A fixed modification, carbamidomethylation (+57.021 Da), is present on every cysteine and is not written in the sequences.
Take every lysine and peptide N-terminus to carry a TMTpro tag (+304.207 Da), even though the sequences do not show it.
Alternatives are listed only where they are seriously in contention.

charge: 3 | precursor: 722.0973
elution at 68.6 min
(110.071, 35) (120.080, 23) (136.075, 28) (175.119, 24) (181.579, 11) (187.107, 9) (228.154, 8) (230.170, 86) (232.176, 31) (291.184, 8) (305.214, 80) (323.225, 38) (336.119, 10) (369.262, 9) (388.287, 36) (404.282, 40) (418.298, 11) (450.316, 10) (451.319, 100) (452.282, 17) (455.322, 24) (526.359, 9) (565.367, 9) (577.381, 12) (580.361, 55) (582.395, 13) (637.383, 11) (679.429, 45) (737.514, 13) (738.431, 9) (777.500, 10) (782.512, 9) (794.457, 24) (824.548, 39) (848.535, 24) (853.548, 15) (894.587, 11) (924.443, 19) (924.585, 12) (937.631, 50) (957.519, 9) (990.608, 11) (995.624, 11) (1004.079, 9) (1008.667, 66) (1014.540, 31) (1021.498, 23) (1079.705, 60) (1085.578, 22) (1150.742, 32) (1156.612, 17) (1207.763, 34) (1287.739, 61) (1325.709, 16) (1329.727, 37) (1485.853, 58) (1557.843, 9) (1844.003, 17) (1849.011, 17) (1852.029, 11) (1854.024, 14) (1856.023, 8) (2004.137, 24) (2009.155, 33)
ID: KSLAAAGYDVEK [99%]
Modified residues: only the fixed ones; Elemental formula: C79[13C]21H165N17[15N]6O28; Mass error: -0.9 ppm; Explained intensity: 47%; Cleavages seen: 11 of 11; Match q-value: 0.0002; Protein: Histone H1.1 (H1-1, P43275)
Marked peaks:
* 136.075 = Y immonium
* 305.214 = whole tag
* 336.119 = internal GYD
* 369.262 = b1^2
* 451.319 = y1
* 580.361 = y2
* 679.429 = y3
* 737.514 = b1
* 794.457 = y4
* 824.548 = b2
* 937.631 = b3
* 957.519 = y5
* 1008.667 = b4
* 1014.540 = y6
* 1079.705 = b5
* 1085.578 = y7
* 1150.742 = b6
* 1156.612 = y8
* 1207.763 = b7
* 1485.853 = b9

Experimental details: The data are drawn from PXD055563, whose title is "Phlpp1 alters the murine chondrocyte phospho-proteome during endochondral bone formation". Sample organism: Mus musculus. Conditions of this sample: material: chondrocytes; extract: total protein (unenriched); fraction: 01. Digestion enzyme: trypsin. Instrument: Orbitrap Fusion Lumos.